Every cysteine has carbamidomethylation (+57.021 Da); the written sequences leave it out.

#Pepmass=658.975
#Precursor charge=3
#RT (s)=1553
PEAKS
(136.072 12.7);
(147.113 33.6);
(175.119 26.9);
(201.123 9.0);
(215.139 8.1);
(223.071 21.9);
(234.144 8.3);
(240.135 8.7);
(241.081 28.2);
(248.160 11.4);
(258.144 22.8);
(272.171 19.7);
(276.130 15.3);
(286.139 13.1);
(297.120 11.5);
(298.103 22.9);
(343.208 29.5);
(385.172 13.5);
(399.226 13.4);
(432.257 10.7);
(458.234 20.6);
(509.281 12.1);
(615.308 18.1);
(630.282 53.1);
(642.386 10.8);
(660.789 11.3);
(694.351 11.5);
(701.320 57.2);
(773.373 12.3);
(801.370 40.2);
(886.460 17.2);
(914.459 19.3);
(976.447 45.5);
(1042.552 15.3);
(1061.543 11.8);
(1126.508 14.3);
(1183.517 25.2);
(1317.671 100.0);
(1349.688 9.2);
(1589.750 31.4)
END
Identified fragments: 147.11 is y1 +K; 248.16 is y2 +T; 1349.69 is y11; 241.08 is b2 +EQ(-nh3); 298.10 is b3 +G; 1589.75 is y13-NH3; 223.07 is b2-H2O
Peptide: EQ(-nh3)GAQETEEEKKEEVTK
Confidence in the match: low, 40%
Alternatives: none

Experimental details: The sample was sourced from Schistosoma mansoni. Recorded for this sample: material: male posterior third (back end); time: adult, 45 days after mouse infection; sex: male. The digestion used trypsin.